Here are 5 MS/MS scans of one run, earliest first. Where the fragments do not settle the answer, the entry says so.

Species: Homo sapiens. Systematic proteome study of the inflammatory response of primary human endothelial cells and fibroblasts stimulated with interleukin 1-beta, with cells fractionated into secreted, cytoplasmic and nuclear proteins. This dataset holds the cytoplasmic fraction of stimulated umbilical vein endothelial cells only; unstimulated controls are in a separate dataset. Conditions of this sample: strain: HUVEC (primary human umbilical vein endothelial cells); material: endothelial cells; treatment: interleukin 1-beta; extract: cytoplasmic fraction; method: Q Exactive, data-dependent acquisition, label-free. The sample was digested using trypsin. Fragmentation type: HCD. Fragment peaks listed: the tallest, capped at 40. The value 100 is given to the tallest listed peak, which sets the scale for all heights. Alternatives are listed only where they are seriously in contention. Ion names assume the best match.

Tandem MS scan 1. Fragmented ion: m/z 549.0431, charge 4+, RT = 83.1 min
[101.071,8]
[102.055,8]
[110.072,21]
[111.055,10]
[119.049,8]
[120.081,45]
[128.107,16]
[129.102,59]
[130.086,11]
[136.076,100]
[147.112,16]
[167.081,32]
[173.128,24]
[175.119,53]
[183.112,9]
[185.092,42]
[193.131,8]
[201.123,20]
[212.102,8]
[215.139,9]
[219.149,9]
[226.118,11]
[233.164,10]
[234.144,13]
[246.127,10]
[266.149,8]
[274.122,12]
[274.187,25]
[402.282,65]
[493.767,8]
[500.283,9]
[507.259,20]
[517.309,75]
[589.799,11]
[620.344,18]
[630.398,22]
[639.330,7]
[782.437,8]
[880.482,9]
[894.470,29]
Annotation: {"101.071": "imm Q", "129.102": "a1", "136.076": "imm Y", "175.119": "y1", "193.131": "y3-NH3^2", "274.187": "y2", "402.282": "y3", "500.283": "y4-NH3", "517.309": "y4", "630.398": "y5", "880.482": "y7", "894.470": "y15-NH3^2"}
Candidates, best first:
1) (+43.01)-LTMQNLNDRLASYLDKVR (0.45)
2) (+43.01)-ITMQNLNDRLASYLDKVR (0.45)

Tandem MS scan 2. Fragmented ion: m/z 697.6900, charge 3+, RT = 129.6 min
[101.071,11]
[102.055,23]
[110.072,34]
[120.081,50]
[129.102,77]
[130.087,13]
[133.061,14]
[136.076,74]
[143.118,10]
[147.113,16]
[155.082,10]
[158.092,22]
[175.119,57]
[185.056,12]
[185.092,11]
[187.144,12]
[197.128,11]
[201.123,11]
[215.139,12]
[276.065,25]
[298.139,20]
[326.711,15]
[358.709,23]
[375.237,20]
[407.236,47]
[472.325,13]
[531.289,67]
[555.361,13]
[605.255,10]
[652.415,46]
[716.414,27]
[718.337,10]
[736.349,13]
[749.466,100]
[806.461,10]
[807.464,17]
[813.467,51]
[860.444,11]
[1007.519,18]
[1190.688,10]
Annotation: {"102.055": "imm E", "136.076": "imm Y", "158.092": "y1-NH3", "175.119": "y1", "326.711": "y6-CH4SO^2", "358.709": "y6^2", "375.237": "y7-CH4SO^2", "407.236": "y7^2", "472.325": "y4", "555.361": "y5-CH4SO", "605.255": "b5-H2O", "652.415": "y6-CH4SO", "716.414": "y6", "718.337": "b6-H2O", "736.349": "b6", "749.466": "y7-CH4SO", "813.467": "y7"}
Candidates, best first:
1) DDYKTLINAEDPPM(+15.99)VVVR (0.90)

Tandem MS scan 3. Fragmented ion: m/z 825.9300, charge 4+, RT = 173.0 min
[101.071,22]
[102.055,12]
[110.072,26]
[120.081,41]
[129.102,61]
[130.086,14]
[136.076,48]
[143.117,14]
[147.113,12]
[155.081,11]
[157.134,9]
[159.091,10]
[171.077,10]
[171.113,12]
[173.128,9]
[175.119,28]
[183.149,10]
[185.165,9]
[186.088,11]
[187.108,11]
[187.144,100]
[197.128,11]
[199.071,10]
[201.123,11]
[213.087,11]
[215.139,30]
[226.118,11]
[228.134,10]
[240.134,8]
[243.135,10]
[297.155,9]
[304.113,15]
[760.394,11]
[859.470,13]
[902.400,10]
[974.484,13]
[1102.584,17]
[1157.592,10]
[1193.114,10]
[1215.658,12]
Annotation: {"101.071": "imm Q", "102.055": "imm E", "175.119": "y1", "187.144": "a2", "197.128": "b2-H2O", "215.139": "b2", "304.113": "internal TSD", "760.394": "y6", "859.470": "y7", "974.484": "y8", "1102.584": "y9", "1157.592": "y19^2", "1193.114": "y20^2", "1215.658": "y10"}
Candidates, best first:
1) TLTSDVAN(+0.98)LANEKEELNNKLKDVQEQLSR (0.60)
2) TLTSDVANLANEKEELNNKLKDVQEQLSR picked at isotope +1 (0.15)
3) TLTSDVANLAN(+0.98)EKEELNNKLKDVQEQLSR (0.05)
4) TLTSDVANLANEKEELNN(+0.98)KLKDVQEQLSR (0.05)

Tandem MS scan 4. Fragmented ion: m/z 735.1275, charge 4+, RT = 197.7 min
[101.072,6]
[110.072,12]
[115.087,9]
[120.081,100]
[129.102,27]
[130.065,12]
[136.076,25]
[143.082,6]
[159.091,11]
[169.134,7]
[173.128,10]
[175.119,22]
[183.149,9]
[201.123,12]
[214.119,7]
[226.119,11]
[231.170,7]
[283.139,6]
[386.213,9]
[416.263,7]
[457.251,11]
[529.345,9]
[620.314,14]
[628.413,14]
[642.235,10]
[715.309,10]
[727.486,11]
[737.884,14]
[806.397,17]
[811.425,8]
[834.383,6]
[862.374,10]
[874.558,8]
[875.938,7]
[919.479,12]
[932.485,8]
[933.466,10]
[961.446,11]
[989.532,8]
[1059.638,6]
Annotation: {"101.072": "imm Q", "120.081": "imm F", "175.119": "y1", "715.309": "b6", "737.884": "y12^2", "811.425": "y13^2", "834.383": "a7", "862.374": "b7", "875.938": "y14^2", "932.485": "y15^2", "961.446": "b8"}
Candidates, best first:
1) NSRDQNFVILEFPVEEQDRVLSFR (0.90)

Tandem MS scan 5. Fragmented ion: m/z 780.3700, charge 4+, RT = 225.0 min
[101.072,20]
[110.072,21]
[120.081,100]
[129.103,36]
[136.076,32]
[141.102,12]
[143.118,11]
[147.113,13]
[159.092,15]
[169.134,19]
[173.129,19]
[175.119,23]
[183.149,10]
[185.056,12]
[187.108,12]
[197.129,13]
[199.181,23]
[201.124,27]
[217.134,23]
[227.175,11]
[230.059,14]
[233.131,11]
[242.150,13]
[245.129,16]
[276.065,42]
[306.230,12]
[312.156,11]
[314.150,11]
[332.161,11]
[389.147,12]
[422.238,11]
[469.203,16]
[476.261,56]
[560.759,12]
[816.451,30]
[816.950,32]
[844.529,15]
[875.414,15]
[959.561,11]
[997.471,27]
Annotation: {"120.081": "imm F", "175.119": "y1", "276.065": "b2", "314.150": "internal PFS-H2O", "332.161": "internal PFS", "389.147": "b3", "476.261": "y4", "560.759": "y11^2", "875.414": "y17^2", "997.471": "y19^2"}
Candidates, best first:
1) C(+57.02)DISLQ(+0.98)FFLPFSLGKEDGSGDRGDGPFR (0.80)
2) C(+57.02)DISLQFFLPFSLGKEDGSGDRGDGPFR picked at isotope +1 (0.10)